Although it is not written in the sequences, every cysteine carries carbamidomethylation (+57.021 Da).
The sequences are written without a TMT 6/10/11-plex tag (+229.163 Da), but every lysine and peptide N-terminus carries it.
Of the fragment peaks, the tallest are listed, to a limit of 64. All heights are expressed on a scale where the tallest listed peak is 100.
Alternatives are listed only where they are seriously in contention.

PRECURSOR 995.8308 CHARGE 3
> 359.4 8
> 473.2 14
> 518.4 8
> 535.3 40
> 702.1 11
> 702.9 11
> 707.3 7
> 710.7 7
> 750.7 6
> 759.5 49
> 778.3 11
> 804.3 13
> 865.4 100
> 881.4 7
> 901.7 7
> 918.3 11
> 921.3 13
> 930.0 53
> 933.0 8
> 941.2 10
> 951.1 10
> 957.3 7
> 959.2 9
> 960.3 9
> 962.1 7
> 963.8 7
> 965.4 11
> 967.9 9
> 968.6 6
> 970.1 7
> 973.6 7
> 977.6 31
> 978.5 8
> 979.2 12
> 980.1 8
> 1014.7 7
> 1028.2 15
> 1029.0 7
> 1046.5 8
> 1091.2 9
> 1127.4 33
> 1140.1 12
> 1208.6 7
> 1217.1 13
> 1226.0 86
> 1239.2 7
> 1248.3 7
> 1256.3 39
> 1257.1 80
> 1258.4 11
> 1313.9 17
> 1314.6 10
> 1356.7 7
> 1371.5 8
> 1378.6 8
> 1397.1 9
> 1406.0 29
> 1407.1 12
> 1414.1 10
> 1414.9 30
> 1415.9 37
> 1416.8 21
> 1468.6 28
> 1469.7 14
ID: ENPYANAGKNPDEVSYAGDNFVR
Confidence in the match: 99%
PTMs: only the fixed ones; Molecular formula: C125[13C]8H199N33[15N]2O43; Precursor mass error: +1.2 ppm; Matched intensity: 65%; Bond coverage: 17 of 22; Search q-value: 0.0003; From protein: Pre-mRNA-splicing factor SLU7 (SLU7, O95391); Position in protein: 294-316; Taxon: Homo sapiens
Peaks accounted for:
- y(4), 535.3
- y(6), 707.3
- y(7), 778.3
- y(8), 941.2
- y(9), 1028.2
- y(10), 1127.4
- y(11), 1256.3
- y(12), 1371.5
- y(13), 1468.6
- y(20)++, 1208.6
- y(21)++, 1257.1
- y(22)++, 1313.9
- b(1), 359.4
- b(2), 473.2
- b(5), 804.3
- b(6), 918.3
- b(8), 1046.5
- b(10)++, 759.5
- b(12)++, 865.4
- b(13)++, 930.0
- b(14)++, 979.2
- b(17)++, 1140.1
- b(19)++, 1226.0
- b(21)++, 1356.7
- b(22)++, 1406.0
- b(19)-H2O++, 1217.1
- b(22)-H2O++, 1397.1
- y(13) isotope, 1469.7

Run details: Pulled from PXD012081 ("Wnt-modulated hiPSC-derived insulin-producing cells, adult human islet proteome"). The origin of the sample is Homo sapiens. Sample conditions: run type: fraction series; material: hiPSC-derived pancreatic endocrine cells and adult pancreatic islets (mixed in TMT pool); extract: basic pH reversed-phase peptide fraction. The digest was prepared with trypsin. MS2 spectra: CID, acquired on Orbitrap Fusion. Fragments were measured at unit resolution, so match them within 0.5 m/z.